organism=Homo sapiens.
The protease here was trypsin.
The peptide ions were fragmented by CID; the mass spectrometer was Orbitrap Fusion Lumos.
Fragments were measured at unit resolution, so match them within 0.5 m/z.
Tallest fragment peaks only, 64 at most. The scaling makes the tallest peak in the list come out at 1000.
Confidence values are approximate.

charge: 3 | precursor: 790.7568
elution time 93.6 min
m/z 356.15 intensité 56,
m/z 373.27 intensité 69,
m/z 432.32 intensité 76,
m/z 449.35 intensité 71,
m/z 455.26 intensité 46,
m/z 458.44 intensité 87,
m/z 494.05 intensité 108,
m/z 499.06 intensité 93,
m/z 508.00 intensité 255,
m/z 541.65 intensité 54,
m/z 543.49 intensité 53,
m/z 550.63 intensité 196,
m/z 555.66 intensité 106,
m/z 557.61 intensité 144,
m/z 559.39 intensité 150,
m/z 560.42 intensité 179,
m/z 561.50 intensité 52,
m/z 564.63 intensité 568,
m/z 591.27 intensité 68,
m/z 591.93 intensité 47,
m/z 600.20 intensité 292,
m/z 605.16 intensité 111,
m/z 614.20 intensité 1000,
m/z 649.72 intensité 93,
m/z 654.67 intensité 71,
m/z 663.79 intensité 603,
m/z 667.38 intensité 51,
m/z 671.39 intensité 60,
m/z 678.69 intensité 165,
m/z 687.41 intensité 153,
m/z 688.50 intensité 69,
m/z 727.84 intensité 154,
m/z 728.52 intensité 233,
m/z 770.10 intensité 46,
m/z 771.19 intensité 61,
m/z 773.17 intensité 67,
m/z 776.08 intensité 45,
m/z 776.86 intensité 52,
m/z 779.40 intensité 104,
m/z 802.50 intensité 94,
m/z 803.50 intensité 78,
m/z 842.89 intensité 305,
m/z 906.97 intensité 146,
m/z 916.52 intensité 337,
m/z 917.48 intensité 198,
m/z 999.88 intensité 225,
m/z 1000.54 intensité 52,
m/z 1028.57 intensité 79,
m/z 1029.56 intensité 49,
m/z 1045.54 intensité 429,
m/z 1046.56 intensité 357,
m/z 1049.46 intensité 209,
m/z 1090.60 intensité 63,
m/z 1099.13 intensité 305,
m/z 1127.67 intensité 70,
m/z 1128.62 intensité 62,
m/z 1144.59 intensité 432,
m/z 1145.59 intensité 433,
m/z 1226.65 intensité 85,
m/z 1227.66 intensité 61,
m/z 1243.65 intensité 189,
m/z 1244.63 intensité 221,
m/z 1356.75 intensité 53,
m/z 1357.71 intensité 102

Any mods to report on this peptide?
Yes. To report: a TMT 6/10/11-plex tag on K3.

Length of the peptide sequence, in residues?
Residues: 19.

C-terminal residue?
It is arginine (R).

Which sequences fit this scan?
  MAK[TMT6plex]PEEVLVVENDQGEVVR (prob. 0.99)

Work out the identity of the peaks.
373.27,y3
559.39,y5
687.41,y6
802.50,y7
916.52,y8
1045.54,y9
1144.59,y10
1243.65,y11
1356.75,y12
560.42,b3
458.44,b6²⁺
508.00,b7²⁺
1127.67,b8
564.63,b8²⁺
614.20,b9²⁺
663.79,b10²⁺
727.84,b11²⁺
842.89,b13²⁺
906.97,b14²⁺
999.88,b16²⁺
1049.46,b17²⁺
1028.57,y9-NH3
776.08,b12-H2O²⁺
1226.65,b9 or y11-NH3
561.50,b3 M+1
688.50,y6 M+1
917.48,y8 M+1
1029.56,y9-NH3 M+1
1046.56,y9 M+1
1128.62,b8 M+1

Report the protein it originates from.
Exportin-1 (XPO1, O14980), residues 424 to 442.

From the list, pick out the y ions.
y3, y5, y6, y7, y8, y9, y10, y11 and y12.